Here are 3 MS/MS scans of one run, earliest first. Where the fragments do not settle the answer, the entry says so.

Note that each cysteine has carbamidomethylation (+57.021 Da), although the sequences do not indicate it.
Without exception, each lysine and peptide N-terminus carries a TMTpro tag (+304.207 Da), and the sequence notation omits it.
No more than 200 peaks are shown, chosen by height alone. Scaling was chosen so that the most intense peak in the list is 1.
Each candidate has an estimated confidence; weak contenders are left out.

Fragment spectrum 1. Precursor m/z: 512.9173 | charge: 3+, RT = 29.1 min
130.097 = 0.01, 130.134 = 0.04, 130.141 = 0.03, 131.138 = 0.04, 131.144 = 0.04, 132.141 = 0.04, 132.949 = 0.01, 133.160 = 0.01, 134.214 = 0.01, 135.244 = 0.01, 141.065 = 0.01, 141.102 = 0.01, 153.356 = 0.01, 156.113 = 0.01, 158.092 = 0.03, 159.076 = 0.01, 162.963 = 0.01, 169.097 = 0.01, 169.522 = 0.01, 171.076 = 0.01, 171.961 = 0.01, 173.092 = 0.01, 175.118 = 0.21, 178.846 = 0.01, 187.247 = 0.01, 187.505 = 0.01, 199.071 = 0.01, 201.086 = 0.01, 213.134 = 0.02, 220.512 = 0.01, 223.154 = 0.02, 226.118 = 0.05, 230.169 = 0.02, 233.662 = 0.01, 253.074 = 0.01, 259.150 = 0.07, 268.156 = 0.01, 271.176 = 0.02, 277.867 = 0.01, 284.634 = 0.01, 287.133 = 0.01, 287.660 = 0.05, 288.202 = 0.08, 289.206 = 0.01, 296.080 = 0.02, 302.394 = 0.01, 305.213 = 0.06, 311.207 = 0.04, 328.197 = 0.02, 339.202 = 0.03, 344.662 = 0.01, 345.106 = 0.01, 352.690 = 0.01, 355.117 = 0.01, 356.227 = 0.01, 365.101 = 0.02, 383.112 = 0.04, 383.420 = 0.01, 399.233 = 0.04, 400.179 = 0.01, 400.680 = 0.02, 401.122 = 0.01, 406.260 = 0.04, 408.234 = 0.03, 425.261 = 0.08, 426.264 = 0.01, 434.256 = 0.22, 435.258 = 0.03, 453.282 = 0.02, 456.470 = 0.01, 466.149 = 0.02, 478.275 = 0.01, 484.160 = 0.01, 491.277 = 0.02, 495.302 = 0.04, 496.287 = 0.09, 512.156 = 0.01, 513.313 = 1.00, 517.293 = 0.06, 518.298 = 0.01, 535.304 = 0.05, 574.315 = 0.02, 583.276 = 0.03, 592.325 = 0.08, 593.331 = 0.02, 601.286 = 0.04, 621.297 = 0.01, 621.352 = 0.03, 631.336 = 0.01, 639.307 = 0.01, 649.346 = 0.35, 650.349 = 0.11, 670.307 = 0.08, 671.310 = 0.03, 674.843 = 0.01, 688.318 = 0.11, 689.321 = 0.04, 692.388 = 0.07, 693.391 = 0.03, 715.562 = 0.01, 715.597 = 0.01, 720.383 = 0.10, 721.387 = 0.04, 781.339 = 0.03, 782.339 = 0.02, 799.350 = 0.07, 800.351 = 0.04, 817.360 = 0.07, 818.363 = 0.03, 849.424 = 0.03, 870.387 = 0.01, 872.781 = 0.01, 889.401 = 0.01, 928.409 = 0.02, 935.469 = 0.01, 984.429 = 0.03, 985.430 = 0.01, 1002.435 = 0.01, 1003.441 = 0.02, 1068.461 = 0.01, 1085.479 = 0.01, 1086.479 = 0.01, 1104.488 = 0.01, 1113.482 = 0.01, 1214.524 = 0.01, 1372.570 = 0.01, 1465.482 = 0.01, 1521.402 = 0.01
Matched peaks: 175.118 is y1 +R; 288.202 is y2 +I; 601.286 is y4 +CH[+15.9949]; 688.318 is y5 +S; 344.662 is y5 2+; 817.360 is y6 +E; 1002.435 is y9 +GGA; 434.256 is b1 +E; 535.304 is b2 +T; 592.325 is b3 +G; 649.346 is b4 +G; 720.383 is b5 +A; 849.424 is b6 +E; 158.092 is y1-NH3; 271.176 is y2-NH3; 583.276 is y4-H2O; 670.307 is y5-H2O; 799.350 is y6-H2O; 400.179 is y6-H2O 2+; 870.387 is y7-H2O; 984.429 is y9-H2O; 1085.479 is y10-H2O; 517.293 is b2-H2O; 574.315 is b3-H2O; 631.336 is b4-H2O; 406.260 is a1; 621.352 is a4; 692.388 is a5; 141.065 is int. TG-H2O; 159.076 is int. TG; 173.092 is int. AE-CO; 201.086 is int. AE; 287.133 is int. TGGA; 383.112 is int. SCH[+15.9949]-H2O; 401.122 is int. SCH[+15.9949]; 305.213 is intact tag; 130.134 is tag reporter; 130.141 is tag reporter; 131.138 is tag reporter; 131.144 is tag reporter; 132.141 is tag reporter; 289.206 is y2 isotope; 435.258 is b1 isotope; 518.298 is b2-H2O isotope; 593.331 is b3 isotope; 650.349 is b4 isotope; 671.310 is y5-H2O isotope; 689.321 is y5 isotope; 693.391 is a5 isotope; 721.387 is b5 isotope; 800.351 is y6-H2O isotope; 818.363 is y6 isotope; 985.430 is y9-H2O isotope; 1086.479 is y10-H2O isotope
Possible peptides: {"ETGGAESCH[+15.9949]IR": "about even, 45%"}

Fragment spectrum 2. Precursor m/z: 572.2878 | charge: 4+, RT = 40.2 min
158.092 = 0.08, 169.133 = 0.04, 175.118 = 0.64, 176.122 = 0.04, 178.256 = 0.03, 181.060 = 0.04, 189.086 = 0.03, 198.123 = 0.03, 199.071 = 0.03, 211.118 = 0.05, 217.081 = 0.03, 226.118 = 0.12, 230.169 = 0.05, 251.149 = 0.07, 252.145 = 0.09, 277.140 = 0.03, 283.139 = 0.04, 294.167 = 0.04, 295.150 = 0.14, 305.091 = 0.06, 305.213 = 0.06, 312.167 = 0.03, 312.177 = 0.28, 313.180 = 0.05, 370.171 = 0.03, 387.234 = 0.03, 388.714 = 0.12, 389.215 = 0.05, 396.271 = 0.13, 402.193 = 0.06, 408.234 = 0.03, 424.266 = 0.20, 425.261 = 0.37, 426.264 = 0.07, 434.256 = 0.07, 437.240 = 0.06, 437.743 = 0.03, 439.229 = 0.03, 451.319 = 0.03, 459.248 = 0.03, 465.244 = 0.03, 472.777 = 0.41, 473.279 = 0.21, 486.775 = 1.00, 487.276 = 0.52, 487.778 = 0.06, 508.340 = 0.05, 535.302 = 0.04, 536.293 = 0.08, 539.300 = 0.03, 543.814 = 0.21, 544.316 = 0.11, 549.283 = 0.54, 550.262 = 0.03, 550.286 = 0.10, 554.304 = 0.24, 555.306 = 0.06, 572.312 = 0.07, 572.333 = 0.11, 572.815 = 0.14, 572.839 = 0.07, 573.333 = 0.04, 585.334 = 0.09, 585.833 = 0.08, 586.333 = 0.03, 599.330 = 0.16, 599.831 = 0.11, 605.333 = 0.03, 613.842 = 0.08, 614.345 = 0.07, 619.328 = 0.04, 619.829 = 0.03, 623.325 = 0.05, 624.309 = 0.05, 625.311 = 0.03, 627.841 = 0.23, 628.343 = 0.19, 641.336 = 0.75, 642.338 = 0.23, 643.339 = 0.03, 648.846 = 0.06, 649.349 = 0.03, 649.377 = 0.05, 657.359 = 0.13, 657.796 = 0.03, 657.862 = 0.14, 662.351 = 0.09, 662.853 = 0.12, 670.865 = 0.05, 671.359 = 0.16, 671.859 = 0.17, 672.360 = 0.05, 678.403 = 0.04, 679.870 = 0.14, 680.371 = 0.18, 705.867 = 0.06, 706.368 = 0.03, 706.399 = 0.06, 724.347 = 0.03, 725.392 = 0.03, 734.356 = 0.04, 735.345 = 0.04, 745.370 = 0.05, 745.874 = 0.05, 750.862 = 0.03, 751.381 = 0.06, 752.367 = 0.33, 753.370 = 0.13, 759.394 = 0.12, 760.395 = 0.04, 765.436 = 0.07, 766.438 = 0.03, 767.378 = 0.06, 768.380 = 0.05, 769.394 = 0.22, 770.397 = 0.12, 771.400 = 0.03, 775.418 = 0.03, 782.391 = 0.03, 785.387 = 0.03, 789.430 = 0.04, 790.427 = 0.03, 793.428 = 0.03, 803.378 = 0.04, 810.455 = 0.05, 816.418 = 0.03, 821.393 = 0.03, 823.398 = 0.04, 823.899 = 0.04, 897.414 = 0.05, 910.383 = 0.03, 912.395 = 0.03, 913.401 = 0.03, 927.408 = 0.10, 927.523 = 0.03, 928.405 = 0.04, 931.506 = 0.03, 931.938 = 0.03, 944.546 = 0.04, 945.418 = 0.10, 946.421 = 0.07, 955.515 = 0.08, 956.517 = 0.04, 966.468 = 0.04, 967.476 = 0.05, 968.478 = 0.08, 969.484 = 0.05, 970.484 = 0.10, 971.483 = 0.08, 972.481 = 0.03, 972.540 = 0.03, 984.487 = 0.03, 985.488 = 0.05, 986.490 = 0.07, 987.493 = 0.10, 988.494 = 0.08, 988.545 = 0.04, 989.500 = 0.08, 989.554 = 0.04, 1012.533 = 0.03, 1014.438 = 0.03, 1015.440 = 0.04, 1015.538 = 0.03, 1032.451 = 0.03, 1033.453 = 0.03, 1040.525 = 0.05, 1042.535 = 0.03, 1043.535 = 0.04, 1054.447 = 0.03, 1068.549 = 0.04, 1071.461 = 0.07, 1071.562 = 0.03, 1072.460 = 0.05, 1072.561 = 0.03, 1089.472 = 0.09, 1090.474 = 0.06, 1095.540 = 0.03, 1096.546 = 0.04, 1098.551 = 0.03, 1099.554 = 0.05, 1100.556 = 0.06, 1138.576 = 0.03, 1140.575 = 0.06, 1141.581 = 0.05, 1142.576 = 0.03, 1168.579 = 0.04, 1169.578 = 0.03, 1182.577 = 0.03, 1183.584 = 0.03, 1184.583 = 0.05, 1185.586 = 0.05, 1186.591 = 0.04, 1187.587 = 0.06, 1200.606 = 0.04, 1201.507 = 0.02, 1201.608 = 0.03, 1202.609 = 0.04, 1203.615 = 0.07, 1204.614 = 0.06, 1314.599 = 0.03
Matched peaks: no ion series assigned
Possible peptides: no peptide assigned

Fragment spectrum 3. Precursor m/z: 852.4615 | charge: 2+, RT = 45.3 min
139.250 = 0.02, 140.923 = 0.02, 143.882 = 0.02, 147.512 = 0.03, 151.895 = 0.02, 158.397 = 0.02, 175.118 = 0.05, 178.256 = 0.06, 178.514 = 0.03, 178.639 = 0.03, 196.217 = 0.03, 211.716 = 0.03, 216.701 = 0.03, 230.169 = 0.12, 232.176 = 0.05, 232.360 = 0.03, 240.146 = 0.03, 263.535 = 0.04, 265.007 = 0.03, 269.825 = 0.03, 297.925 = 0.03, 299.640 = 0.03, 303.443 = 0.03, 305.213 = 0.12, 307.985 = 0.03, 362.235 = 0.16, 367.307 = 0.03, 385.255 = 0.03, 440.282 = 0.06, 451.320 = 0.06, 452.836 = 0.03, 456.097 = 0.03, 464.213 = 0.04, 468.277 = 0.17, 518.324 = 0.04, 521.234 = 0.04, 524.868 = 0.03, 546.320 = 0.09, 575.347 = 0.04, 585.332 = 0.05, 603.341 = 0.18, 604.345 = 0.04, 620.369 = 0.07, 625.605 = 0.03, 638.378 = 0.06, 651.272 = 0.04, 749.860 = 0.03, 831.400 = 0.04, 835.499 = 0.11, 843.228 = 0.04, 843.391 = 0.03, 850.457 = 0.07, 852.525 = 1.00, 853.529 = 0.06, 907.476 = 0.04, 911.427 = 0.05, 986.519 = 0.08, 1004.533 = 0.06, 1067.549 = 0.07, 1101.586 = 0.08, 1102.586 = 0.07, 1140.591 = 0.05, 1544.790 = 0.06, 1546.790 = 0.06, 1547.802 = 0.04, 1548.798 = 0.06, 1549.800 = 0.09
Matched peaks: no ion series assigned
Possible peptides: no reliable match

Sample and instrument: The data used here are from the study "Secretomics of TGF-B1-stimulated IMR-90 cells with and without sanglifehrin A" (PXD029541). organism=Homo sapiens. Recorded for this sample: strain: IMR-90; material: lung fibroblast culture supernatant (secretome); method: TMT multiplexed, Orbitrap Fusion Lumos; extract: tryptic peptides. enzyme=trypsin.